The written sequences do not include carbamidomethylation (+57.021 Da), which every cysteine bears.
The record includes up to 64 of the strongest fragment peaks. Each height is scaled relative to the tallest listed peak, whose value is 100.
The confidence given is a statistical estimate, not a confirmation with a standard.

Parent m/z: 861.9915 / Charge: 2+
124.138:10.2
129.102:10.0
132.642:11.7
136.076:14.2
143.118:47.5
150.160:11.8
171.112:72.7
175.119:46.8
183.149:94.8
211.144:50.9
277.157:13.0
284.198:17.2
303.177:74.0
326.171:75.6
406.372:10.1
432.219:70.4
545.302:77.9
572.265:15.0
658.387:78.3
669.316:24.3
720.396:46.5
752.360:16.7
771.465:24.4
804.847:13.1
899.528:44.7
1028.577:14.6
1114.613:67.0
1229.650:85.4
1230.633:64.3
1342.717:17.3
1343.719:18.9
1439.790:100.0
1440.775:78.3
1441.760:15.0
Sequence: GILPLDSQQILIEQR
ID confidence: 99%
PTMs: none
Molecular formula: C76H131N21O24
Mass error: +0.5 ppm
Intensity explained: 79%
Residues the ladder does not order: G1-I2, S7-Q8
Ions assigned:
124.138:10.2 "unassigned"
129.102:10.0 "unassigned"
132.642:11.7 "unassigned"
136.076:14.2 "unassigned"
143.118:47.5 "a2"
150.160:11.8 "unassigned"
171.112:72.7 "b2"
175.119:46.8 "y1"
183.149:94.8 "int(LP-28)"
211.144:50.9 "int(LP)"
277.157:13.0 "unassigned"
284.198:17.2 "b3"
303.177:74.0 "y2"
326.171:75.6 "int(PLD)"
406.372:10.1 "unassigned"
432.219:70.4 "y3"
545.302:77.9 "y4"
572.265:15.0 "unassigned"
658.387:78.3 "y5"
669.316:24.3 "int(PLDSQQ)"
720.396:46.5 "y12(2+)"
752.360:16.7 "unassigned"
771.465:24.4 "y6"
804.847:13.1 "unassigned"
899.528:44.7 "y7"
1028.577:14.6 "unassigned"
1114.613:67.0 "y9"
1229.650:85.4 "y10"
1230.633:64.3 "unassigned"
1342.717:17.3 "y11"
1343.719:18.9 "y11 M+1"
1439.790:100.0 "y12"
1440.775:78.3 "unassigned"
1441.760:15.0 "unassigned"

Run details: The proteins had been digested by trypsin. Instrument used: Q Exactive.